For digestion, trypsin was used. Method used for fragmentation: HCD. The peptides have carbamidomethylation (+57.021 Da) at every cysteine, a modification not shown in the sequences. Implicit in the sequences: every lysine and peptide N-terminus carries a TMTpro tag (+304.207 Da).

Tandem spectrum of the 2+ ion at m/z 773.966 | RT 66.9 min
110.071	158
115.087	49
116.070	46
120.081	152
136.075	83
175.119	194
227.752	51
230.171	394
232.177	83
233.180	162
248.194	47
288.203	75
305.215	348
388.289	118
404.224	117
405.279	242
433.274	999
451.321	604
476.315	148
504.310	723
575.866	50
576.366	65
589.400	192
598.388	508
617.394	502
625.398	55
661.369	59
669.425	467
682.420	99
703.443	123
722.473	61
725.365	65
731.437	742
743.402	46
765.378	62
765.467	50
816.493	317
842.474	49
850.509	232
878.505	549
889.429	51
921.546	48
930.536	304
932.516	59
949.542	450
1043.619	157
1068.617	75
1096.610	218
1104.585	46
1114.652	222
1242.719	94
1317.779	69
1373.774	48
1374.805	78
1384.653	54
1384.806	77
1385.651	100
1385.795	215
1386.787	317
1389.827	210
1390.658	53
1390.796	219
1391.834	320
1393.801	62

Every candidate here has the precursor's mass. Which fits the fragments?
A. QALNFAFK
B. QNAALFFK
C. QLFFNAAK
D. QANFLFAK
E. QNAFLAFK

Best fit: A
b and y ions that find a matching peak: 14 for A, 6 for B, 4 for C, 8 for D and 8 for E.

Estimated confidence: 0.99
Assigned peaks:
  120.08 immonium F
  305.22 whole tag
  405.28 a1
  433.27 b1
  451.32 y1
  476.32 a2
  504.31 b2
  589.40 a3
  598.39 y2
  617.39 b3
  669.43 y3
  703.44 a4
  731.44 b4
  816.49 y4
  850.51 a5
  878.51 b5
  921.55 a6
  930.54 y5
  932.52 b6-NH3
  949.54 b6
  1043.62 y6
  1068.62 a7
  1096.61 b7
  1114.65 y7